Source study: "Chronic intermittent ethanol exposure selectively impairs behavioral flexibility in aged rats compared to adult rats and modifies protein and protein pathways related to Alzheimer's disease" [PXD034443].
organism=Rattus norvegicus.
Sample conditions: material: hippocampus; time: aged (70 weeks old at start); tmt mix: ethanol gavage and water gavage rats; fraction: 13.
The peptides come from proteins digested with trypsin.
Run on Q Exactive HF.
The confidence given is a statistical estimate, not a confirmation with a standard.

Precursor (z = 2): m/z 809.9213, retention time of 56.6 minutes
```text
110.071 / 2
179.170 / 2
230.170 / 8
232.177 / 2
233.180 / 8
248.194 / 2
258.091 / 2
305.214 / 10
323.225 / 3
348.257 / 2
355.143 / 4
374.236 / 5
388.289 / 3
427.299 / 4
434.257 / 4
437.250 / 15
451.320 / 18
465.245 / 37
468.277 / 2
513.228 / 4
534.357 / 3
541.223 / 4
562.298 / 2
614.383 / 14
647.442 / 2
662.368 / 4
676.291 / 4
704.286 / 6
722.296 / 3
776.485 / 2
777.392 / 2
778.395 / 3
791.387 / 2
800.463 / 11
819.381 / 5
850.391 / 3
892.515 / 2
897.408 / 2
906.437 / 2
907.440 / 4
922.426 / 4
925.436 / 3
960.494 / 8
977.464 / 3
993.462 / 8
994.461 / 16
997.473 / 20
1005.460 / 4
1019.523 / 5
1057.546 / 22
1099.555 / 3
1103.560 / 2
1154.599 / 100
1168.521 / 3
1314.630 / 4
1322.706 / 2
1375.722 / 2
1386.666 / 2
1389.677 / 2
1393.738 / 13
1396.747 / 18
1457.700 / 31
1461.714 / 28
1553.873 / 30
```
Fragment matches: 451.320 y1 +K[TMTpro]; 614.383 y2 +Y; 800.463 y3 +W; 960.494 y4 +C[Carbamidomethyl]; 1057.546 y5 +P; 1154.599 y6 +P; 465.245 b1 +[TMTpro]-C[Carbamidomethyl]; 562.298 b2 +P; 819.381 b4 +PC[Carbamidomethyl]; 1005.460 b5 +W; 1168.521 b6 +Y; 437.250 a1; 791.387 a4; 977.464 a5; 258.091 int. PC[Carbamidomethyl]; 355.143 int. PPC[Carbamidomethyl]; 541.223 int. PPC[Carbamidomethyl]W; 704.286 int. PPC[Carbamidomethyl]WY; 305.214 tag ion
Best match: [TMTpro]-C[Carbamidomethyl]PPC[Carbamidomethyl]WYK[TMTpro], 0.99
Formula: C62[13C]14H113N13[15N]4O17S2; Intensity explained: 50%; Cleavages seen: 6 of 6; Precursor neutral mass: 1617.828 Da
Apparently also in the isolation window: [TMTpro]-ELDDELM[Oxidation]K[TMTpro] [z=2] - 662.368 b3; 777.392 b4; 906.437 b5; 1019.523 b6